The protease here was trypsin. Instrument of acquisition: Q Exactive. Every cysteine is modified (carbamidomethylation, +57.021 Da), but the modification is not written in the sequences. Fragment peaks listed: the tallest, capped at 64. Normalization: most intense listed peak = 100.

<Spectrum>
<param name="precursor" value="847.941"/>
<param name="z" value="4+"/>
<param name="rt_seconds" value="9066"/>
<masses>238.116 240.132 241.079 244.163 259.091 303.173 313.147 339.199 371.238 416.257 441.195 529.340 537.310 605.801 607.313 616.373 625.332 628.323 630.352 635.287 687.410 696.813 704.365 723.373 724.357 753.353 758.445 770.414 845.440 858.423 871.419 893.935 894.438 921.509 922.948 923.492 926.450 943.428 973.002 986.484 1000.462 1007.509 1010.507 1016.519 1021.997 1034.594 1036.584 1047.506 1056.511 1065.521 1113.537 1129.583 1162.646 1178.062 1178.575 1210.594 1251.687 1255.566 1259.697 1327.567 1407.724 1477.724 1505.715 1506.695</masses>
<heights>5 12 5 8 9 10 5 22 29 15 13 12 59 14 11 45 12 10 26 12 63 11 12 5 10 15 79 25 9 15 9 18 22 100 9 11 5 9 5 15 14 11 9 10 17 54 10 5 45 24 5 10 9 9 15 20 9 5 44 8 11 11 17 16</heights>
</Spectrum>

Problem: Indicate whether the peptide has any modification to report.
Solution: Yes. Reportable: phosphorylation on S5.

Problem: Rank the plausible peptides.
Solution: RTLPS[+79.9663]PPPEEAHLPLAGQASPQLYAASLLQR, confident

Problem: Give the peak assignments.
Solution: int. EE-H2O = 241.08, int. EE = 259.09, y2 = 303.17, int. SPQ = 313.15, int. PQL = 339.20, b3 = 371.24, y3 = 416.26, y4 = 529.34, b5-H3PO4 = 537.31, y5 = 616.37, y11 2+ = 630.35, b5 = 635.29, y6 = 687.41, b12 2+ = 696.81, b13-H3PO4 2+ = 704.37, b13 2+ = 753.35, y7 = 758.45, b15 2+ = 858.42, b16 2+ = 893.94, b16 2+ isotope = 894.44, y8 = 921.51, b8 = 926.45, b19-H3PO4 2+ = 973.00, b18 2+ = 986.48, b20-H3PO4 2+ = 1016.52, b19 2+ = 1022.00, y9 = 1034.59, b20-H2O 2+ = 1056.51, b20 2+ = 1065.52, y10 = 1162.65, b22 2+ = 1178.06, b11 = 1255.57, y11 = 1259.70, b13-H3PO4 = 1407.72, b13 = 1505.72

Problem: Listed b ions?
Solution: b3, b5, b8, b11, b12, b13, b15, b16, b18, b19, b20 and b22.

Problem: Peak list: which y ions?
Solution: y2, y3, y4, y5, y6, y7, y8, y9, y10 and y11.